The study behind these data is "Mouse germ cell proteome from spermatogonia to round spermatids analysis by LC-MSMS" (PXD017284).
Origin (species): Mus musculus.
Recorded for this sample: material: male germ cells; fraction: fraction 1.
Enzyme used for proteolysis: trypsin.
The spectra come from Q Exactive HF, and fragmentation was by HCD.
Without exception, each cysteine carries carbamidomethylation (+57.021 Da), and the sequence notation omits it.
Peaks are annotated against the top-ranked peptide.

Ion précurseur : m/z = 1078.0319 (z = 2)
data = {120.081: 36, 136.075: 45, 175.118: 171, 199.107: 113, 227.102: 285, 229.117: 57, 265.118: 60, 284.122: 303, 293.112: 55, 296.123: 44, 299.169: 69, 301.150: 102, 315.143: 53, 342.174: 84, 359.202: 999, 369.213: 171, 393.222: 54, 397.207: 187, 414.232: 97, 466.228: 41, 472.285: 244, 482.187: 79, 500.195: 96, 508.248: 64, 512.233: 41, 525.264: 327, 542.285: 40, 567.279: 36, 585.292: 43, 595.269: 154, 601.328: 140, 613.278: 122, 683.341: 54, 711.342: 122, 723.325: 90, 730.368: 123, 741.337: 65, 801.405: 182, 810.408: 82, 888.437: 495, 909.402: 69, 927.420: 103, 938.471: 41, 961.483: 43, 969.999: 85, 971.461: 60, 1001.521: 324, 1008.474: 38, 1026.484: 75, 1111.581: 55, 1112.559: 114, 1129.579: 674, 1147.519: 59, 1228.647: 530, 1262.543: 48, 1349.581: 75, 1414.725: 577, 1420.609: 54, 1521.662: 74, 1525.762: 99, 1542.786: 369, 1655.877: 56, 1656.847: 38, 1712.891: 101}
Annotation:
- 175.118: y1
- 199.107: internal-TP
- 227.102: internal-PE
- 284.122: internal-PEG
- 296.123: b3-H2O
- 299.169: internal-GLQ
- 315.143: internal-QW
- 342.174: y3-NH3
- 359.202: y3
- 397.207: internal-PEGL
- 472.285: y4
- 482.187: b5-H2O
- 500.195: b5
- 525.264: internal-PEGLQ
- 595.269: b6-H2O
- 601.328: y5
- 613.278: b6
- 711.342: internal-PEGLQW
- 723.325: b7-H2O
- 730.368: y6
- 741.337: b7
- 801.405: y7
- 888.437: y8
- 909.402: b8-H2O
- 927.420: b8
- 961.483: y17-NH3++
- 969.999: y17++
- 1001.521: y9
- 1008.474: b9-H2O
- 1026.484: b9
- 1112.559: y10-NH3
- 1129.579: y10
- 1228.647: y11
- 1414.725: y12
- 1525.762: y13-NH3
- 1542.786: y13
- 1655.877: y14
- 1712.891: y15
Possible peptides: {"DTPEGLQWVQLSAEEIPSR": "confident"}
Modified residues: none; Monoisotopic mass: 2154.0593 Da; Precursor error: -4.7 ppm; Explained intensity: 83%; From protein: Bromodomain adjacent to zinc finger domain protein 2A (Baz2a, Q91YE5); Taxon: Mus musculus; Observed mass: 2154.049 Da; Residues the ladder does not order: D1-T2, P3-E4, P17-S18